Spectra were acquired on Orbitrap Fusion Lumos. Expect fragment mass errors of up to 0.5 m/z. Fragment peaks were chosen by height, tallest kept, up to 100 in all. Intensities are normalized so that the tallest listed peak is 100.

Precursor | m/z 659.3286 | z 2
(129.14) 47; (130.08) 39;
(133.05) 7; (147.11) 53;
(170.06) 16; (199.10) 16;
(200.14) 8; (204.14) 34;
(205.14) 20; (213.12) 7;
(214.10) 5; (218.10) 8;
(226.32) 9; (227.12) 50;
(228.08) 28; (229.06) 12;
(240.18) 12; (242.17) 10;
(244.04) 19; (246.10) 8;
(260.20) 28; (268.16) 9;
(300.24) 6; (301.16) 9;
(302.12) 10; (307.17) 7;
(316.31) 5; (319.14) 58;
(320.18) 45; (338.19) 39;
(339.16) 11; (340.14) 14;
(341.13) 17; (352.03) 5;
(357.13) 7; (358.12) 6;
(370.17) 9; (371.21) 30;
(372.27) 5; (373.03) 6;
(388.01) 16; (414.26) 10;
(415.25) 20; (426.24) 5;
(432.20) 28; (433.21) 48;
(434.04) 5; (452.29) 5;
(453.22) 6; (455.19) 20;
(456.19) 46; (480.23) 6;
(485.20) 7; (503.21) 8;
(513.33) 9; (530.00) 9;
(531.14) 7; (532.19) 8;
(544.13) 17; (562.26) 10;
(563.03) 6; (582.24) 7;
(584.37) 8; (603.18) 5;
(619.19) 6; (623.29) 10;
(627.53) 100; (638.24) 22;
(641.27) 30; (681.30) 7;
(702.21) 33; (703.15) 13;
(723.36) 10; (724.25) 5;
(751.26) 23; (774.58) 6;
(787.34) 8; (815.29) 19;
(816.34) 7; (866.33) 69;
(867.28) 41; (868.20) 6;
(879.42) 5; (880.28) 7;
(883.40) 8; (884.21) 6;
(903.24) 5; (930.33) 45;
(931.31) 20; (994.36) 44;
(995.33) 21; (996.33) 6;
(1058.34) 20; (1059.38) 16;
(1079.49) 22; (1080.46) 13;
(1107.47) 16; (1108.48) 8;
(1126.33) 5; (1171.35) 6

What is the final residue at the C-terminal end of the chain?
Lysine [K].

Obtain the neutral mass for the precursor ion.
1316.643 Da; that is (m/z − 1.00728) times 2.

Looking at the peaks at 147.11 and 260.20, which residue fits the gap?
For a gap of 113.09, the match is leucine or isoleucine (L/I), with residue mass 113.08.

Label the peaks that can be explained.
y1-H2O+ 129.14
y1+ 147.11
a2+ 240.18
y2-H2O+ 242.17
y2+ 260.20
b2+ 268.16
y3-H2O+ 370.17
y3-NH3+ 371.21
y3-NH3+ isotope 372.27
y3+ or y7++ 388.01
b3+ 415.25
y8++ 452.29
y4-H2O+ 485.20
y4+ 503.21
b4+ 544.13
a5+ 603.18
b6+ 702.21
b6+ isotope 703.15
y7+ 774.58
b7+ 815.29
b7+ isotope 816.34
b8+ 930.33
b8+ isotope 931.31
b9+ 1058.34
b9+ isotope 1059.38
b10+ 1171.35

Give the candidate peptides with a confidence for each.
(-17.03)-QRM(+15.99)ESALDQLK (confidence 0.99)

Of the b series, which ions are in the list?
b2, b3, b4, b6, b7, b8, b9 and b10.

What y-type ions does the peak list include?
y1, y2, y4, y7 and y8.

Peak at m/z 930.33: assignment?
m/z 930.33 = b8+; the first 8 residues (QRMESALD), charge 1+.